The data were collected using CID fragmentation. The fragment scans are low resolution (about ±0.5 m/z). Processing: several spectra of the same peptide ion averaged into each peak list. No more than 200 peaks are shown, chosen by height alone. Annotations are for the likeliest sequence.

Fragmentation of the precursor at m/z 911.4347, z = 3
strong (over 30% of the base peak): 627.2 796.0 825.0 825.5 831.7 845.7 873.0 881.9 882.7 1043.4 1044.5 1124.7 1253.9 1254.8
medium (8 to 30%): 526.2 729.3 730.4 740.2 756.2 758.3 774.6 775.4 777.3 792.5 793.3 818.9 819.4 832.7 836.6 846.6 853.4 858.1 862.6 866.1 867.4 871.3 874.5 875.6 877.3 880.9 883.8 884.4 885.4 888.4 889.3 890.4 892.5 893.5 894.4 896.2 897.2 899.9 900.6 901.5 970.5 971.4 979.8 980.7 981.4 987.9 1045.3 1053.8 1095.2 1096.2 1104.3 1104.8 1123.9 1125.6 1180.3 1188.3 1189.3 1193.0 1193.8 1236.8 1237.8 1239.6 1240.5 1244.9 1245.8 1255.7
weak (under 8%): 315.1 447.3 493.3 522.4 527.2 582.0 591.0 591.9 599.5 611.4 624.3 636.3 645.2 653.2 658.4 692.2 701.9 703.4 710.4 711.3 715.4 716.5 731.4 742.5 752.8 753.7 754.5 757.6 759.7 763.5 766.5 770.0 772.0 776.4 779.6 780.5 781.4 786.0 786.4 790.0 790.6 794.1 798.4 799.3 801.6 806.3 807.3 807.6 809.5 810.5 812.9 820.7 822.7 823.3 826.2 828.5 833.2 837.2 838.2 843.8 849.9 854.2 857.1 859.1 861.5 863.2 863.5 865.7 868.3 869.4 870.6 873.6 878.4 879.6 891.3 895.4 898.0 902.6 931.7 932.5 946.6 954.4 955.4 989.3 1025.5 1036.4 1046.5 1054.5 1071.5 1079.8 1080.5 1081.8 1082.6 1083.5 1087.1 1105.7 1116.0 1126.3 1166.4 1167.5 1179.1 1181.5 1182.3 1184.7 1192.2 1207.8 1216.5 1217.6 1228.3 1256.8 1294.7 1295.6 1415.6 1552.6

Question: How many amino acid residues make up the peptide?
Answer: The peptide is 24 residues long.

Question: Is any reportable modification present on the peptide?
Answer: Affirmative: carbamidomethylation on C5 and carbamidomethylation on C12.

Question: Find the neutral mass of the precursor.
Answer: 2731.282 Da, calculated as (m/z − 1.00728) × 3.

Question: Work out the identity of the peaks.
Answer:
y5	526.2
y6	627.2
y10	1043.4
y11	1180.3
y15^2+	831.7
y16^2+	881.9
y18^2+	987.9
y20^2+	1124.7
y21^2+	1193.0
y21^3+	796.0
y22^2+	1236.8
y22^3+	825.0
y23^3+	862.6
b5	645.2
b6	758.3
b8	970.5
b9	1071.5
b10	1184.7
b12	1415.6
b13^2+	777.3
b14^2+	845.7
b17^2+	979.8
b18^2+	1053.8
b19^2+	1104.3
b21^2+	1188.3
b22^2+	1253.9
y16-H2O^2+	873.0
b7-H2O	853.4
b19-H2O^2+	1095.2
b7 or y8-H2O	871.3
y5 iso1	527.2
y11 iso1	1181.5

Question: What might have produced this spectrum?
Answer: FLSHC(cam)LLVTLAC(cam)HHPGDFTPAMHA
Certainty: 99%